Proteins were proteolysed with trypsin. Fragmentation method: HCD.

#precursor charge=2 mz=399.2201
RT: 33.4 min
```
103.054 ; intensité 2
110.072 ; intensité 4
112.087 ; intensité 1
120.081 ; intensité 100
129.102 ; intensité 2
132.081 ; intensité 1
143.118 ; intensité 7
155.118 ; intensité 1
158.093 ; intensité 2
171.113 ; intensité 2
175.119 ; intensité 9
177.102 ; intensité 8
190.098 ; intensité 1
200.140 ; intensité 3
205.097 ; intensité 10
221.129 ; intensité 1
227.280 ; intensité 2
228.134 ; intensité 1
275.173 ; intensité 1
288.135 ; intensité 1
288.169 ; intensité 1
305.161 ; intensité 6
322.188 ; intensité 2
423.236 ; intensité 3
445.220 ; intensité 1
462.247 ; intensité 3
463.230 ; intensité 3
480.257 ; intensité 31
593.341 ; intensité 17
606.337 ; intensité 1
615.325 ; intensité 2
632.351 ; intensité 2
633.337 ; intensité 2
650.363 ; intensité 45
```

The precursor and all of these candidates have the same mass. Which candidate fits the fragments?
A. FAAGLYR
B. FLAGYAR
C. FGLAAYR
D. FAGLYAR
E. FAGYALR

C
Matched ions (b and y): 2 for A, 2 for B, 5 for C, 2 for D and 2 for E.

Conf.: 98%
Matched peaks: 112.087 (imm R-NH3) | 120.081 (imm F) | 143.118 (GL-CO internal) | 158.093 (y1-NH3) | 171.113 (GL internal) | 175.119 (y1) | 177.102 (a2) | 205.097 (b2) | 462.247 (y4-H2O) | 463.230 (y4-NH3) | 480.257 (y4) | 593.341 (y5) | 633.337 (y6-NH3) | 650.363 (y6)